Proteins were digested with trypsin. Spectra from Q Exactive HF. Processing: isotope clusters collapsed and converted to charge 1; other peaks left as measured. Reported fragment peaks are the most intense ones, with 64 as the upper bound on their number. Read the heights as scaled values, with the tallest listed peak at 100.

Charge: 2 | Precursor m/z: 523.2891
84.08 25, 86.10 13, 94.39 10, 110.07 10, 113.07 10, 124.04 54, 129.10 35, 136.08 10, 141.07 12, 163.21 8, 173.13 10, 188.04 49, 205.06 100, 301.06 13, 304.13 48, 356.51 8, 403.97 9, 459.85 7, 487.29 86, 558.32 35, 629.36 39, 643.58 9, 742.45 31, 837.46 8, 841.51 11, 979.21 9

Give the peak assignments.
y5 (487.29); y6 (558.32); y7 (629.36); y8 (742.45); y9 (841.51); b2 (205.06); b3 (304.13); y1-H2O (129.10); b2-CH4SO (141.07); imm. K-NH3 (84.08); imm. L/I (86.10)

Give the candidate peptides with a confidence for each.
GM[Oxidation]VIAAPGSVK
Reliability: 99%

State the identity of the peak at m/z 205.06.
m/z: 205.06 | Ion: b2 | Description: the first 2 residues (GM), charge 1+

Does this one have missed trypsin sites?
No missed sites.

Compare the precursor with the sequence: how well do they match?
The expected m/z is 523.2892, making the error -0.1 ppm.